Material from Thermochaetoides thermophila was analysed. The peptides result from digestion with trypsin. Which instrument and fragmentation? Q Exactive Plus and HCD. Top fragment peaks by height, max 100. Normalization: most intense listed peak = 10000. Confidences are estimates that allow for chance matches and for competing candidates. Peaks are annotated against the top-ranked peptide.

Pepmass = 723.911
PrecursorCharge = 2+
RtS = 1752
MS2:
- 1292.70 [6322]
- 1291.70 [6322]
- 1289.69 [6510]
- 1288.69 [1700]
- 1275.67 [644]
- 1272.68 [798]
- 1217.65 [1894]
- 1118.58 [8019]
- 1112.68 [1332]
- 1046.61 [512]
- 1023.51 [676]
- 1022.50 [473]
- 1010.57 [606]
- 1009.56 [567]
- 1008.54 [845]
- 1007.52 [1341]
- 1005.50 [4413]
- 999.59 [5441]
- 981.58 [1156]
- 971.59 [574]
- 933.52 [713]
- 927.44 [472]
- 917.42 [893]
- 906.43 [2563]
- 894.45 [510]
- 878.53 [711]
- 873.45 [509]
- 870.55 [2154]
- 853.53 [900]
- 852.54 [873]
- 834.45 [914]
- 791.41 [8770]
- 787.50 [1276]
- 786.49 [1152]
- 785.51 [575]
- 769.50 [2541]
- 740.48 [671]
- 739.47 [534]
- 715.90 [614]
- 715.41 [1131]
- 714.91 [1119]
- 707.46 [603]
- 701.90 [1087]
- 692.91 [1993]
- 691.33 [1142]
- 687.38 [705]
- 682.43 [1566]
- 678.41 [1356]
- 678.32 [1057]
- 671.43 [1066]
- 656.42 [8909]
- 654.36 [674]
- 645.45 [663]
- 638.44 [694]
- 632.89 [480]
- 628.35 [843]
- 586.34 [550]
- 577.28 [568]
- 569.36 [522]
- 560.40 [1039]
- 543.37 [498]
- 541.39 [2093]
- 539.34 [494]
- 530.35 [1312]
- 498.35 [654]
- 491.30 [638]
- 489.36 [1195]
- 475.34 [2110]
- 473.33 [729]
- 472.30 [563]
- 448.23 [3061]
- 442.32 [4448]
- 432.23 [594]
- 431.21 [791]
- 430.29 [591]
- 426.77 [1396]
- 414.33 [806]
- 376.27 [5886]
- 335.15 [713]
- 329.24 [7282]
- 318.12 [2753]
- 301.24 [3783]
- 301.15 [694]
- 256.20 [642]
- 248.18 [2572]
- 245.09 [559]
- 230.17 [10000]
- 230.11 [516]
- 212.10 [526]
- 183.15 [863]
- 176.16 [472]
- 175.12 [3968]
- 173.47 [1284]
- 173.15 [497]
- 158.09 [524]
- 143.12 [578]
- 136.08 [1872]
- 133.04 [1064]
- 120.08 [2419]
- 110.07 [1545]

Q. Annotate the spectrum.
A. imm C(cam) at 133.04 | y1-NH3 at 158.09 | y1 at 175.12 | cleaved tag at 230.17 | a1 at 301.24 | y2-NH3 at 318.12 | b1 at 329.24 | y2 at 335.15 | a2 at 414.33 | y3-NH3 at 431.21 | b2 at 442.32 | y3 at 448.23 | b3 at 541.39 | y4 at 577.28 | b4 at 656.42 | y5 at 678.32 | prec-H2O^2 at 714.91 | prec-H2O^2 13C at 715.41 | b5 at 769.50 | y6 at 791.41 | b6-H2O at 852.54 | b6-H2O 13C at 853.53 | b6 at 870.55 | y7 at 906.43 | a7 at 971.59 | b7-H2O at 981.58 | b7 at 999.59 | y8 at 1005.50 | b8 at 1112.68 | y9 at 1118.58

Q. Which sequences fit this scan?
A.
#1 (+229.16)-VIVDLTEIC(+57.02)R, 0.99
Another precursor seems to contribute: (+229.16)-GEM(+15.99)QPEFEEAAFALK(+229.16)/3 at m/z 724.37, with y1 at 376.27 | y2 at 489.36 | y3 at 560.40 | b4 at 691.33 | y4 at 707.46 | b6 at 917.42